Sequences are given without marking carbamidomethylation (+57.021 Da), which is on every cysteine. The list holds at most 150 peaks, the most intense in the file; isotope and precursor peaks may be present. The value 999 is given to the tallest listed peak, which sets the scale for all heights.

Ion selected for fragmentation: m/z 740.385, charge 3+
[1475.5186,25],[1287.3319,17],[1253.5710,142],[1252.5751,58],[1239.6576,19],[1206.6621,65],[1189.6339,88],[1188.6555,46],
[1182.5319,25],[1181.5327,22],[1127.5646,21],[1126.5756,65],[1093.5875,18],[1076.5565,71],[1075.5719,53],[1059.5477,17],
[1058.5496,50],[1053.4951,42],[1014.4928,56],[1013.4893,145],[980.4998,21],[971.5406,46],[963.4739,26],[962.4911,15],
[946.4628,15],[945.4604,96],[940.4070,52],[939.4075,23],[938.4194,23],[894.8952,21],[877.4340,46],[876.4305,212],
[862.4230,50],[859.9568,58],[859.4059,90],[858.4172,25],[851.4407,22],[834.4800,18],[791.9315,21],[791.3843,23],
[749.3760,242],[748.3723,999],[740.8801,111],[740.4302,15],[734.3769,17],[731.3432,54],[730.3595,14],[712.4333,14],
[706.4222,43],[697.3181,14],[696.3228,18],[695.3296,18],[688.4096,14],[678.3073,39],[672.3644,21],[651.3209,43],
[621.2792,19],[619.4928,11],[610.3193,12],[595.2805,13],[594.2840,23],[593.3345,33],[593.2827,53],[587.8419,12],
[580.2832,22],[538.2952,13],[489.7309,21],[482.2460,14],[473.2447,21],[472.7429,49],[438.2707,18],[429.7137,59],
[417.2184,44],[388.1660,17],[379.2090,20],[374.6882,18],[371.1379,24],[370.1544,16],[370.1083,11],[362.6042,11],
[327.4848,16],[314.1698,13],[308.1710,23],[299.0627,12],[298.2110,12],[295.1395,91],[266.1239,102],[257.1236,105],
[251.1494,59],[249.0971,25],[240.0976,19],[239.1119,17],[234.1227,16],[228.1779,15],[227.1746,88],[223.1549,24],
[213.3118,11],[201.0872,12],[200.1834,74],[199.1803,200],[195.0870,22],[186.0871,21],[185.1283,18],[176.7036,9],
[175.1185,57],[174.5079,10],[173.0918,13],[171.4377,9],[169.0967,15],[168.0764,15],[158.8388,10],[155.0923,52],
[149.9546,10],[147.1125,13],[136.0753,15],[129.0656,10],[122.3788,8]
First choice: QGAMLHGLATLLHQPAYNQR
Match confidence: confident
Modified residues: none | Bond coverage: 14 of 19 | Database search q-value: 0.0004 | Measured neutral mass: 2218.133 Da
Identified fragments: 129.07 is int GA, 136.08 is imm Y, 168.08 is b2-H2O, 169.10 is int PA, 173.09 is int AT, 175.12 is y1, 185.13 is int LA, 186.09 is b2, 195.09 is int HG, 199.18 is int LL-CO, 200.18 is int LL-CO isotope, 223.15 is int LH-CO, 227.17 is int LL, 228.18 is int LL isotope, 239.11 is b3-H2O, 240.10 is b3-NH3, 251.15 is int LH, 257.12 is b3, 266.12 is int HQ, 308.17 is int LHG, 370.15 is b4-H2O, 371.14 is b4-NH3, 374.69 is y6++, 379.21 is int LHQ, 388.17 is b4, 417.22 is y3, 580.28 is y4, 621.28 is b6-NH3, 651.32 is y5, 672.36 is b13++, 678.31 is b7-NH3, 695.33 is b7, 731.34 is y6-NH3, 734.38 is parent-H2O+++, 748.37 is y6, 749.38 is y6 isotope, 791.38 is b8-NH3, 851.44 is y15-NH3++, 859.41 is y7-NH3, 859.96 is y15++, 862.42 is b9-NH3, 876.43 is y7, 877.43 is y7 isotope, 962.49 is b10-H2O, 963.47 is b10-NH3, 980.50 is b10, 1013.49 is y8, 1014.49 is y8 isotope, 1075.57 is b11-H2O, 1076.56 is b11-NH3, 1093.59 is b11, 1126.58 is y9, 1188.66 is b12-H2O, 1189.63 is b12-NH3, 1206.66 is b12, 1239.66 is y10

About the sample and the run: For digestion, trypsin was used. The instrument used was Orbitrap Fusion.